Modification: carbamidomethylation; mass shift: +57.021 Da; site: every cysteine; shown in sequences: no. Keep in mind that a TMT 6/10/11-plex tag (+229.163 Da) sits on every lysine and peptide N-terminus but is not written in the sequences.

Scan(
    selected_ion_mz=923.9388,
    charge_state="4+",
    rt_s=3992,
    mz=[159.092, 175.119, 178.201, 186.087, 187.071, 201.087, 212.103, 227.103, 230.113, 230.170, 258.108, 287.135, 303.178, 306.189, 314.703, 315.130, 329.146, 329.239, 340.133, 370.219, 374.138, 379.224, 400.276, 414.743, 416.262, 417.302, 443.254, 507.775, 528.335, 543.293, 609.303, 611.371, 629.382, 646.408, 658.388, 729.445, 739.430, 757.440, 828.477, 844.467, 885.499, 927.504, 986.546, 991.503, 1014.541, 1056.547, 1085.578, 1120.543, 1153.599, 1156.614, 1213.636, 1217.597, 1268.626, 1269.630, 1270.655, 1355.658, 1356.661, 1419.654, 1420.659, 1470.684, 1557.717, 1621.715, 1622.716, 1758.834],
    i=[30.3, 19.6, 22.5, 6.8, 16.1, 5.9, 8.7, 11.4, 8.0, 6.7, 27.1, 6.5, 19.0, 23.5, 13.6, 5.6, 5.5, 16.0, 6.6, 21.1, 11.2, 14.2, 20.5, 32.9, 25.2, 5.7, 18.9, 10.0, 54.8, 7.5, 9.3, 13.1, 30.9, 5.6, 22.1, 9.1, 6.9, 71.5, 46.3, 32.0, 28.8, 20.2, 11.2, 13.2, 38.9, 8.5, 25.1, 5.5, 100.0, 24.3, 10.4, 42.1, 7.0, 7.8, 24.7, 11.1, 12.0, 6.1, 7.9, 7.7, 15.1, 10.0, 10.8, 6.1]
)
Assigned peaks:
175.119 y1
303.178 y2
416.262 y3
658.388 y5
844.467 y6
991.503 y7
1120.543 y8
1217.597 y9
609.303 y9(2+)
1419.654 y11
1621.715 y13
329.239 b1
400.276 b2
528.335 b3
629.382 b4
757.440 b5
828.477 b6
885.499 b7
1014.541 b8
1085.578 b9
1156.614 b10
1213.636 b11
1270.655 b12
927.504 y7-CH4SO
1056.547 y8-CH4SO
1153.599 y9-CH4SO
1268.626 y10-CH4SO
1355.658 y11-CH4SO
1470.684 y12-CH4SO
1557.717 y13-CH4SO
611.371 b4-H2O
739.430 b5-H2O
729.445 a5
986.546 a8
186.087 internal GQ
187.071 internal GE
201.087 internal EA
212.103 internal QT-H2O
227.103 internal PE
230.113 internal QT
258.108 internal QE
287.135 internal TGQ
315.130 internal GQE
329.146 internal AGEA
374.138 internal PEM(+15.99)
159.092 immonium W
230.170 whole tag
1269.630 y10-CH4SO isotope
1356.661 y11-CH4SO isotope
1420.659 y11 isotope
1622.716 y13 isotope
Match: VAQTQAGEAAGGWTGQESLSDSDPEM(+15.99)WELLQR
Estimated confidence: almost certain
PTMs: oxidation on M26; Mass error: -0.1 ppm; Intensity explained: 84%; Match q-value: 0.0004; Species: Mus musculus; Neutral mass: 3691.726 Da; Order not fixed by the main ion series: W13-L19, S20-D21, S22-D23, E28-L29

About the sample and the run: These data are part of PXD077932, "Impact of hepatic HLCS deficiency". Species of origin: Mus musculus. Conditions of this sample: run type: fraction series; material: liver; genotype: Hlcs floxed; time: 24 h fasted; tmt mix: eGFP-injected control and iCre-injected Hlcs liver knockout; fraction: 19. Digestion was done with trypsin. Instrument: Orbitrap Fusion Lumos (fragmentation by HCD).